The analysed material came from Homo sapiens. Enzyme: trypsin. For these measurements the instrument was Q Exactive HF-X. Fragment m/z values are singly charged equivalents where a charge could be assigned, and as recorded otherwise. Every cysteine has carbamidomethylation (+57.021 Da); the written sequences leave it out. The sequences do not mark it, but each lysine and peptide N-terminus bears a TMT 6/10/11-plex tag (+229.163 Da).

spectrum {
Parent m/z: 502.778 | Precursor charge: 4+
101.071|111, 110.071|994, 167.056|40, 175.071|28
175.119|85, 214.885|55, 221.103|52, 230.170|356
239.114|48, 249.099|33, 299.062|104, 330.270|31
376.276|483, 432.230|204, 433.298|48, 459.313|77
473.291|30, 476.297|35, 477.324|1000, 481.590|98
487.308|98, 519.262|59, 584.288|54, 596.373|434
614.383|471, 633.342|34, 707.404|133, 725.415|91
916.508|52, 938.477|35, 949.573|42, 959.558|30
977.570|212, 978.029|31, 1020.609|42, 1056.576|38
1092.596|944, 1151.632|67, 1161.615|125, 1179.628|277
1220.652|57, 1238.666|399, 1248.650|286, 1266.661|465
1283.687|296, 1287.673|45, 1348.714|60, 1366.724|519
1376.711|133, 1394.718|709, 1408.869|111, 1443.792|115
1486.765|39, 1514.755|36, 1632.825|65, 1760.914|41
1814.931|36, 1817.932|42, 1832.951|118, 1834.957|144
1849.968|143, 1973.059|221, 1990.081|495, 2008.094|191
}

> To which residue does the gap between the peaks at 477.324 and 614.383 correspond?
The gap comes to 137.059. The residue that fits is histidine (H), residue mass 137.059.

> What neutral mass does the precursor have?
Multiplying (m/z − 1.00728) by 4 gives a neutral mass of 2007.083 Da.

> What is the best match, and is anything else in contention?
SDSTKDSSQHTK
Reliability: confident

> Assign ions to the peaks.
y1 (376.28), y2 (477.32), y3 (614.38), y6 (916.51), b2 (432.23), b3 (519.26), b5 (977.57), b6 (1092.60), b7 (1179.63), b8 (1266.66), b9 (1394.72), b11 (1632.83), y2-18 (459.31), y3-18 (596.37), y4-17 (725.42), b5-18 (959.56), b7-18 (1161.62), b8-18 (1248.65), b9-18 (1376.71), b10-17 (1514.76), a5 (949.57), a7 (1151.63), a8 (1238.67), a9 (1366.72), p (2008.09), SS internal (175.07), HT-18 internal (221.10), HT internal (239.11), KD internal (473.29), imm. Q (101.07), imm. H (110.07), whole tag (230.17)